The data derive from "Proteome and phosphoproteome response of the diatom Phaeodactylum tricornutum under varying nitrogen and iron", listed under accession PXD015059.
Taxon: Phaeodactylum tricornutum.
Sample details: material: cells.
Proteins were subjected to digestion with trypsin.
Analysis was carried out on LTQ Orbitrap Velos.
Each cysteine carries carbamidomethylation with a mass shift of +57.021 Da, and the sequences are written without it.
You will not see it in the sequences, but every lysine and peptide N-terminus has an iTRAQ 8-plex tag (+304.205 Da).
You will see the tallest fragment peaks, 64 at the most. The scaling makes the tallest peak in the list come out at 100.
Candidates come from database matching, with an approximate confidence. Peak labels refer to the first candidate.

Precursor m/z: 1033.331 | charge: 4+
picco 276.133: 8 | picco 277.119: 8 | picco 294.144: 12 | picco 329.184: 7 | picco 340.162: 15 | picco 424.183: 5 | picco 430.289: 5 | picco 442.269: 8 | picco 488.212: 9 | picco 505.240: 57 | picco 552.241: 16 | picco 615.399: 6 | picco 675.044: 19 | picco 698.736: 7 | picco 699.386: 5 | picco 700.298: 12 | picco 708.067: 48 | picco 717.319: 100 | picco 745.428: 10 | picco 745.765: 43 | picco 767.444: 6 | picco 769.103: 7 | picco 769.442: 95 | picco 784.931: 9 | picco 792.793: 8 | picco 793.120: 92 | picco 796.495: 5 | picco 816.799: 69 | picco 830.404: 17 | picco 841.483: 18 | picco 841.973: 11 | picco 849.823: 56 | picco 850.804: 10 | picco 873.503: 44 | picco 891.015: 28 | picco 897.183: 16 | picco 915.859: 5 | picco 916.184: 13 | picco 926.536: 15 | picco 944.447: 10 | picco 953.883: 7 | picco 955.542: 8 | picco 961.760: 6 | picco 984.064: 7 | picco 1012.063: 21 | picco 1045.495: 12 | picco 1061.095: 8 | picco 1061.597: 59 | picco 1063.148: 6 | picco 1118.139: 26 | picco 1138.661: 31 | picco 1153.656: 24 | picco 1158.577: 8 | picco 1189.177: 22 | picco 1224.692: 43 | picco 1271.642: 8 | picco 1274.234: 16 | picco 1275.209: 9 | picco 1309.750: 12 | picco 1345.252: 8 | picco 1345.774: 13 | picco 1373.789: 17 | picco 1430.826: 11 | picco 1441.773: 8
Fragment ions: {"y2": 294.144, "y4": 505.240, "y6": 717.319, "y7": 830.404, "y8": 944.447, "y9": 1045.495, "y10": 1158.577, "y13": 1441.773, "b9^2": 784.931, "b10^2": 841.483, "b11^2": 891.015, "b12^2": 926.536, "b15^2": 1012.063, "b16^2": 1061.597, "b17^2": 1118.139, "b18^2": 1153.656, "b19^2": 1189.177, "b20^2": 1224.692, "b21^2": 1274.234, "b22^2": 1309.750, "b23^2": 1345.252, "b24^2": 1373.789, "y2-H2O": 276.133, "y2-NH3": 277.119, "y4-NH3": 488.212, "y6-NH3": 700.298, "int. LTN": 329.184, "int. PNQ": 340.162, "int. PDPN": 424.183, "int. PDPNQ": 552.241}
ID: SSEEKTQGLLVAGGGVLAAAVAAGIILTNLPDPNQF
ID confidence: almost certain
Modified residues: only the fixed ones
Chemical formula: C170[13C]14H305N47[15N]2O57
Explained intensity: 47%
Backbone bonds with an ion: 21 of 35
From protein: Uncharacterized protein (PHATRDRAFT_49871, B7GC50)
Precursor neutral mass: 4129.295 Da
Order taken from the database: S1-L9, P31-D32, P33-N34, Q35-F36